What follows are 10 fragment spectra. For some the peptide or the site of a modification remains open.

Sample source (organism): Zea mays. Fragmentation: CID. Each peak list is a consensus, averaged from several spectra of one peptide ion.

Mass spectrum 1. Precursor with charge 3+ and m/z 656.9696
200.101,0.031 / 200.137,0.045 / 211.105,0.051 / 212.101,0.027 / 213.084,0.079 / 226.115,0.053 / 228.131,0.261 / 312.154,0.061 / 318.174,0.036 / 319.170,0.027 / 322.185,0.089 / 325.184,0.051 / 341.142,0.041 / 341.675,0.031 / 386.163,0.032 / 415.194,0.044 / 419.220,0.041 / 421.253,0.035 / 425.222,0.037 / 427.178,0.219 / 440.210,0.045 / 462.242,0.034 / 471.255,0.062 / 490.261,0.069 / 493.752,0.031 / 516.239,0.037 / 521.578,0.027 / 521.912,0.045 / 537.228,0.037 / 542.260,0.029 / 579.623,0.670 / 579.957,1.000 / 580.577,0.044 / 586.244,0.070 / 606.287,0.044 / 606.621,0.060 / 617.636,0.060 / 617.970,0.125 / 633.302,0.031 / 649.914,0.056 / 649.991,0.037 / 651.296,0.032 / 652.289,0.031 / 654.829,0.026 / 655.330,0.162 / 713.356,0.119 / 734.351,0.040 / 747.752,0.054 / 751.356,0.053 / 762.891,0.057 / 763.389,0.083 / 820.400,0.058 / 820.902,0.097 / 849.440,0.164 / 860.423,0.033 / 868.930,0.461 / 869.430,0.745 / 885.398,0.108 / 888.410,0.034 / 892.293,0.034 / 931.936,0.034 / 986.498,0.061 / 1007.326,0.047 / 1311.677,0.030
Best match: AQSDNMTDKWHIYMTK (weak, 60%)
Peak labels: 655.330 is y5, 885.398 is y14++, 651.296 is precursor-NH3+++, 200.101 is b2, 542.260 is y4, 319.170 is y5-H2O++

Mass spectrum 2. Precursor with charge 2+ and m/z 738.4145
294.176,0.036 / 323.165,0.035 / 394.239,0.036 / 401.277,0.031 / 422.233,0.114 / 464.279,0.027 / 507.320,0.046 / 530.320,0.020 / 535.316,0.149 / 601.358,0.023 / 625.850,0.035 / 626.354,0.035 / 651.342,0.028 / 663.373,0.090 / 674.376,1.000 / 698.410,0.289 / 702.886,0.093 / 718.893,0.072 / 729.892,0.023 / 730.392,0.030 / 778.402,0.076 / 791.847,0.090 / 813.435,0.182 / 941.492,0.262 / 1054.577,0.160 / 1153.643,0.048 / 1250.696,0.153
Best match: AGPPVLQDPAELLR (very strong, 99%)
Modifications: none
Peak labels: 674.376 is y12++, 698.410 is y6, 941.492 is y8, 813.435 is y7, 1054.577 is y9, 1250.696 is y11, 535.316 is b6, 422.233 is b5, 702.886 is y13++, 663.373 is b7, 778.402 is b8, 1153.643 is y10, 507.320 is a6, 294.176 is internal PPV, 394.239 is a5, 323.165 is b4, 626.354 is y11++ isotope, 625.850 is y11++, 401.277 is y3, 730.392 is precursor-NH3++ isotope, 601.358 is y5, 729.892 is precursor-NH3++, 530.320 is y4

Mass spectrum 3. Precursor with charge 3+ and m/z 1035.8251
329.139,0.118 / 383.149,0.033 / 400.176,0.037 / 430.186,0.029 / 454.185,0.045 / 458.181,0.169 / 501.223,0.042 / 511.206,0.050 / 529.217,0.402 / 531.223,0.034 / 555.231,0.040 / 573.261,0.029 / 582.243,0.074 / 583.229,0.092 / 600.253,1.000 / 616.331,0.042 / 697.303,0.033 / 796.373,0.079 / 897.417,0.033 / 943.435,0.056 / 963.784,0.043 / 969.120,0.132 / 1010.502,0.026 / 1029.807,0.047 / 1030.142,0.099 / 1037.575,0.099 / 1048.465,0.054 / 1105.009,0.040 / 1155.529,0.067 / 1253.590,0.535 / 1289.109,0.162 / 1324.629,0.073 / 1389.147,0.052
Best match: AEQEAAPVTIEDVDLSSHQAAPDDGELAAR (strong, 90%)
Modifications: none
Peak labels: 600.253 is b6, 1253.590 is y24++, 529.217 is b5, 458.181 is b4, 1289.109 is y25++, 969.120 is y28+++, 329.139 is b3, 1030.142 is precursor-NH3+++, 583.229 is b6-NH3, 796.373 is b8, 582.243 is b6-H2O, 1324.629 is y26++, 1155.529 is y22++, 943.435 is y9, 1048.465 is y20++, 1389.147 is y27++, 511.206 is b5-H2O, 1029.807 is precursor-H2O+++, 616.331 is y6, 501.223 is a5, 1105.009 is y21++, 400.176 is internal QEAA, 897.417 is b9, 697.303 is b7, 430.186 is a4, 1010.502 is b10

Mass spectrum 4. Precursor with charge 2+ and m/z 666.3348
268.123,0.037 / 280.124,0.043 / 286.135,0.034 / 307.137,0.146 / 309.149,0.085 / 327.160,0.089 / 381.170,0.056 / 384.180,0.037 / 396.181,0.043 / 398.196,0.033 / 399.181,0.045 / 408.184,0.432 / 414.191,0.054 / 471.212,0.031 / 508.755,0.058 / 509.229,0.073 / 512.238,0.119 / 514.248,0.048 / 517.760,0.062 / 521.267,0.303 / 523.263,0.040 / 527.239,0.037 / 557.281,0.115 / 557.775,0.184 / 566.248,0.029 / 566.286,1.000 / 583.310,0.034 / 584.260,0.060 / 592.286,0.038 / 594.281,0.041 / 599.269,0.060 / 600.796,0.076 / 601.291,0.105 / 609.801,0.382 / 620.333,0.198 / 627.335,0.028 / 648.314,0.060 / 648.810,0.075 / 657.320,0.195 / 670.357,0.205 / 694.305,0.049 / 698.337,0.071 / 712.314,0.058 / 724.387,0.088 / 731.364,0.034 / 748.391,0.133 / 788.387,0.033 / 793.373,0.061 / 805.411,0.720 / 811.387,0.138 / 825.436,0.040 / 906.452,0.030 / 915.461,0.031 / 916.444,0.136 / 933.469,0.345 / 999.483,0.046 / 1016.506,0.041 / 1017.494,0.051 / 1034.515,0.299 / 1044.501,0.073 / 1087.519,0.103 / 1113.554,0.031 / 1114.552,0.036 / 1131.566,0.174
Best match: [Acetyl]-ASPTQGQVITC[Carbamidomethyl]K (very strong, 99%)
Modifications: acetylation on the N-terminus and carbamidomethylation on C11
Organism: Zea mays
Peak labels: 566.286 is y10++, 805.411 is y7, 408.184 is y3, 609.801 is y11++, 933.469 is y8, 521.267 is y4, 1034.515 is y9, 620.333 is y5, 657.320 is precursor-H2O++, 557.775 is y10-NH3++, 1131.566 is y10, 307.137 is y2, 811.387 is b8, 916.444 is y8-NH3, 748.391 is y6, 512.238 is internal PTQGQ, 557.281 is y10-H2O++, 601.291 is y11-NH3++, 327.160 is internal PTQ, 309.149 is internal PTQ-H2O, 600.796 is y11-H2O++, 509.229 is b5-H2O, 517.760 is y9++, 793.373 is b8-H2O, 584.260 is b6, 508.755 is y9-H2O++, 712.314 is b7, 381.170 is b4-H2O, 414.191 is internal SPTQ, 1017.494 is y9-NH3, 694.305 is b7-H2O, 399.181 is b4, 280.124 is b3-H2O, 1016.506 is y9-H2O, 384.180 is internal PTQG, 527.239 is b5, 268.123 is internal SPT-H2O, 1114.552 is y10-H2O isotope, 286.135 is internal SPT, 731.364 is y6-NH3, 788.387 is y7-NH3, 915.461 is y8-H2O, 1113.554 is y10-H2O, 906.452 is b9-H2O, 566.248 is b6-H2O

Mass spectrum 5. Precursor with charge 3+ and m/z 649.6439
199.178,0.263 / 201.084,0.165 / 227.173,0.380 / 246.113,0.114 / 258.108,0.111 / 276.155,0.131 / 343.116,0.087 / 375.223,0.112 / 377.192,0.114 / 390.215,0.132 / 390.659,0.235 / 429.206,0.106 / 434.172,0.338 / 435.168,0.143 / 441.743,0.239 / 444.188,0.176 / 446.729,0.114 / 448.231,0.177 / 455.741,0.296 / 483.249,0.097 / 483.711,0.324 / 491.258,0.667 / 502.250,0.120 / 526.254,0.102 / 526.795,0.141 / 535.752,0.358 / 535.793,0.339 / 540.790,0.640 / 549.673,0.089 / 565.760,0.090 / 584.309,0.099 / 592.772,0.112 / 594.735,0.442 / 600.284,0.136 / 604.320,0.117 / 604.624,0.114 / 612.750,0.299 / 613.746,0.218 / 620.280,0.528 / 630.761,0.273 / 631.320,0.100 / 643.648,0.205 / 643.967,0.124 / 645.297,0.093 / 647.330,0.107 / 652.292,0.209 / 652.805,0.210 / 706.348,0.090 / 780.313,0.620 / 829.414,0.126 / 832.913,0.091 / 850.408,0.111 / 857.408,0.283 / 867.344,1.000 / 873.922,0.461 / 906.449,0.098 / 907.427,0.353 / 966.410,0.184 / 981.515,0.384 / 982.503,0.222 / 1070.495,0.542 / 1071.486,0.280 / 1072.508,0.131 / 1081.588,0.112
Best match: AEGAGRPASLAVSC[Carbamidomethyl]GDAMAR (strong, 90%)
Modifications: carbamidomethylation on C14
Peak labels: 867.344 is y8, 491.258 is b11++, 540.790 is b12++, 780.313 is y7, 620.280 is y6, 873.922 is y18++, 981.515 is b11, 434.172 is y8++, 483.711 is y9++, 455.741 is b10++, 390.659 is y7++, 982.503 is b11 isotope, 643.648 is precursor-H2O+++, 966.410 is y9, 448.231 is y4, 201.084 is b2, 643.967 is precursor-NH3+++, 377.192 is y3, 446.729 is b10-H2O++, 258.108 is b3, 584.309 is b13++

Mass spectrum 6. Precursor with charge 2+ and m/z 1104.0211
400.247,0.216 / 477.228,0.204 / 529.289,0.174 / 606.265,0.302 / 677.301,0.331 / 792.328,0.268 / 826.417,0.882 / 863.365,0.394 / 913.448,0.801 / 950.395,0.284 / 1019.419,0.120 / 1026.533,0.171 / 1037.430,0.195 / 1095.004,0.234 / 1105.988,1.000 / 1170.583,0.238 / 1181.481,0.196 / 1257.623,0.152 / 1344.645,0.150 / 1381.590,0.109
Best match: AEYLEADASSGSLSPAEEGPVK (very strong, 99%)
Modifications: none
Peak labels: 826.417 is y8, 913.448 is y9, 863.365 is b8, 677.301 is b6, 606.265 is b5, 950.395 is b9, 792.328 is b7, 1170.583 is y12, 1095.004 is precursor-H2O++, 400.247 is y4, 477.228 is b4, 1181.481 is b12, 1037.430 is b10, 529.289 is y5, 1026.533 is y10, 1257.623 is y13, 1344.645 is y14, 1019.419 is b10-H2O, 1381.590 is b14

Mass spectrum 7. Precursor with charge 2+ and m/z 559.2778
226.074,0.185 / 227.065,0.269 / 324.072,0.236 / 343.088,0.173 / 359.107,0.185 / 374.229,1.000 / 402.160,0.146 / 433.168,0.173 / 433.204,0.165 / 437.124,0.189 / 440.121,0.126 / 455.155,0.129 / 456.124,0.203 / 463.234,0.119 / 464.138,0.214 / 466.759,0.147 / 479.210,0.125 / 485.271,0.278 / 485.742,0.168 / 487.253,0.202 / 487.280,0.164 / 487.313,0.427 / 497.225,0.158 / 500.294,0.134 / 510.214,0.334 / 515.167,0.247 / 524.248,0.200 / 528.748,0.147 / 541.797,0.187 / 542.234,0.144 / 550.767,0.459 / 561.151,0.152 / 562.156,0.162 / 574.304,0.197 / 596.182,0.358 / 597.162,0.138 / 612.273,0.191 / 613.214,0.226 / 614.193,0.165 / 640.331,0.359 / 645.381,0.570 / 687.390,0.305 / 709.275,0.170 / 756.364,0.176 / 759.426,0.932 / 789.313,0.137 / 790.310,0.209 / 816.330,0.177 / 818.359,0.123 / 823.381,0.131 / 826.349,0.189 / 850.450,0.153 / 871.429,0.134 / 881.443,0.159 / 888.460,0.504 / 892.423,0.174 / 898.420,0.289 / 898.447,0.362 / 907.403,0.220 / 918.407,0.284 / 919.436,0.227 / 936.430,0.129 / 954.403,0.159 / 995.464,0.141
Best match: DNENSAIINK (very strong, 99%)
Modifications: none
Peak labels: 374.229 is y3, 759.426 is y7, 645.381 is y6, 888.460 is y8, 550.767 is precursor-NH3++, 487.313 is y4, 613.214 is b6-H2O, 456.124 is b4-NH3, 359.107 is b3, 614.193 is b6-NH3, 954.403 is b9-NH3, 402.160 is internal ENSA, 871.429 is y8-NH3, 455.155 is b4-H2O

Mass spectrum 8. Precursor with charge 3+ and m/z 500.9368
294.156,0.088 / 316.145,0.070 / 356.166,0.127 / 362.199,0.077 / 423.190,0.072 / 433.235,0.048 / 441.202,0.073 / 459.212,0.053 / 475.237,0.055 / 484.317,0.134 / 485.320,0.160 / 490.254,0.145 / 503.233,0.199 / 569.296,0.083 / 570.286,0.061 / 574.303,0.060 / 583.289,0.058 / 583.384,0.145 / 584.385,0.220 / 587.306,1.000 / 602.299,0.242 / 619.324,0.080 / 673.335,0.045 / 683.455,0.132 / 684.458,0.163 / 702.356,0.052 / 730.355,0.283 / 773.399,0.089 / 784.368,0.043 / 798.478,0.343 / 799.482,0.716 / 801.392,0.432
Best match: AFHFVQAIPGASQK (very strong, 99%)
Modifications: none
Peak labels: 587.306 is y6, 801.392 is b7, 730.355 is b6, 602.299 is b5, 503.233 is b4, 490.254 is y5, 356.166 is b3, 773.399 is a7, 294.156 is y6++, 569.296 is y6-H2O, 362.199 is y3, 441.202 is internal PGASQ, 574.303 is a5, 475.237 is a4, 702.356 is a6, 433.235 is y4, 784.368 is b7-NH3

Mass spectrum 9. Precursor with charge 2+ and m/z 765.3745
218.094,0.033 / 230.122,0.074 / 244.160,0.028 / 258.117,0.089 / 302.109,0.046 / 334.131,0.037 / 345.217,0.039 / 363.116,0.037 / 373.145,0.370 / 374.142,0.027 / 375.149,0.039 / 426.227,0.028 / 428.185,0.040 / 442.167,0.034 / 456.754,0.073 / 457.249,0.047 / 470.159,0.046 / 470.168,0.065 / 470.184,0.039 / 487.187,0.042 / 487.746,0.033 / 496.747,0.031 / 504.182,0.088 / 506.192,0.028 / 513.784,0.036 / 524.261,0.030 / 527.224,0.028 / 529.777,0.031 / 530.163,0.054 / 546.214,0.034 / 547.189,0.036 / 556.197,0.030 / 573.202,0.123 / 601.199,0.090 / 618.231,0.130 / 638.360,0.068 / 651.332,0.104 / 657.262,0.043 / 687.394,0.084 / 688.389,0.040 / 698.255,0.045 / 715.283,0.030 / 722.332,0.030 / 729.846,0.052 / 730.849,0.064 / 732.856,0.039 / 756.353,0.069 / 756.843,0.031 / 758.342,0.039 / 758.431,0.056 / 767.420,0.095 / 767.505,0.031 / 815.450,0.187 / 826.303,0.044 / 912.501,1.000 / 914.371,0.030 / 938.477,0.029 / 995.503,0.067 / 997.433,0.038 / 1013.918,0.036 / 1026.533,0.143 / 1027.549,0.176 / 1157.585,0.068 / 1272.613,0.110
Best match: AWDMNPGAATVATPK (very strong, 99%)
Modifications: none
Peak labels: 912.501 is y10, 373.145 is b3, 815.450 is y9, 1027.549 is y11 isotope, 1026.533 is y11, 618.231 is b5, 1272.613 is y13, 601.199 is b5-NH3, 258.117 is b2, 504.182 is b4, 687.394 is y7, 230.122 is a2, 456.754 is y10++, 756.353 is precursor-H2O++, 1157.585 is y12, 758.431 is y8, 729.846 is y14++, 457.249 is y10++ isotope, 302.109 is internal WD, 698.255 is b6-NH3, 826.303 is b8-NH3, 688.389 is y7 isotope, 345.217 is y3, 547.189 is internal WDMN, 513.784 is y11++, 756.843 is precursor-NH3++, 715.283 is b6, 914.371 is b9, 244.160 is y2, 374.142 is b3 isotope

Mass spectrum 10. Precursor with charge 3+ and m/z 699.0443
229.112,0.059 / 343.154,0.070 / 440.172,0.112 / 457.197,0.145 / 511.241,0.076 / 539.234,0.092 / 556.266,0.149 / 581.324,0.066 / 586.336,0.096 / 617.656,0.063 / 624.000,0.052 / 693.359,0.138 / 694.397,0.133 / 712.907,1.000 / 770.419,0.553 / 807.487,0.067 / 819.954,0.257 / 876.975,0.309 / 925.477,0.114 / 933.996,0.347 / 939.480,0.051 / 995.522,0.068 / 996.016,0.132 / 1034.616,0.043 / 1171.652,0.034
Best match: DLNNVDPGVHNLLLSLYAK (very strong, 99%)
Modifications: none
Peak labels: 712.907 is y13++, 770.419 is y14++, 933.996 is y17++, 876.975 is y16++, 819.954 is y15++, 556.266 is b5, 457.197 is b4, 693.359 is precursor-NH3+++, 694.397 is y6, 925.477 is y17-NH3++, 440.172 is b4-NH3, 586.336 is y10++, 539.234 is b5-NH3, 343.154 is b3, 807.487 is y7, 581.324 is y5, 229.112 is b2, 939.480 is b17++, 1034.616 is y9